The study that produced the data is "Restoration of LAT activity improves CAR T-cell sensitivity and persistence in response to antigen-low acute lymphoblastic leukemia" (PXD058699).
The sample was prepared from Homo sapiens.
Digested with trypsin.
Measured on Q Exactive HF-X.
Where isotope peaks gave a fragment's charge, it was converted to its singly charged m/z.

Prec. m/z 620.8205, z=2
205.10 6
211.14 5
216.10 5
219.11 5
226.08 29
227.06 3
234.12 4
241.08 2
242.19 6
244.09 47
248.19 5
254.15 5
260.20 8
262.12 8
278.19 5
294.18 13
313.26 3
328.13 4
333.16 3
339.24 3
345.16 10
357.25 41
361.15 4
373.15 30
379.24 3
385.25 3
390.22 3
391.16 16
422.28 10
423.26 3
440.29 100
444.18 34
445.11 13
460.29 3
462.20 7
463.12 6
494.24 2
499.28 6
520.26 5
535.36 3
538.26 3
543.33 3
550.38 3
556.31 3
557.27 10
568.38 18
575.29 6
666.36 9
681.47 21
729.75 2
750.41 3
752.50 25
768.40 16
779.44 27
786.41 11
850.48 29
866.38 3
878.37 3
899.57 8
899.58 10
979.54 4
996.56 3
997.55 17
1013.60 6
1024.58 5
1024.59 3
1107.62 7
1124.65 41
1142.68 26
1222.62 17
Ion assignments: 211.14 (int(PL)), 216.10 (a2), 219.11 (int(FA)), 226.08 (b2-H2O), 227.06 (b2-NH3), 234.12 (int(NF-CO)), 242.19 (y2-H2O), 244.09 (b2), 260.20 (y2), 262.12 (int(NF)), 333.16 (int(NFA)), 339.24 (y3-H2O), 357.25 (y3), 373.15 (b3-H2O), 390.22 (y6++), 391.16 (b3), 440.29 (y4-H3PO4), 444.18 (b4-H2O), 460.29 (int(FALK)), 462.20 (b4), 494.24 (int(ALKT(ph))), 499.28 (y8++), 520.26 (y4-H2O), 538.26 (y4), 556.31 (y9++), 557.27 (b5-H2O), 568.38 (y5-H3PO4), 575.29 (b5), 666.36 (y5), 681.47 (y6-H3PO4), 752.50 (y7-H3PO4), 779.44 (y6), 786.41 (b7-H3PO4), 850.48 (y7), 866.38 (b7-H2O), 899.57 (y8-H3PO4), 979.54 (y8-H2O), 996.56 (b9-H3PO4), 997.55 (y8), 1013.60 (y9-H3PO4)
Proposed peptide: ENFALKT(ph)PLK
Match confidence: 99%
Modified residues: phosphorylation on T7
Molecular formula: C54H90N13O18P
Monoisotopic mass: 1239.6264 Da
Mass error: +0.0 ppm
Explained intensity: 71%
Source protein: Hyaluronan mediated motility receptor (HMMR, O75330)
Location: 697-706
Taxon: Homo sapiens
Measured neutral mass: 1239.626 Da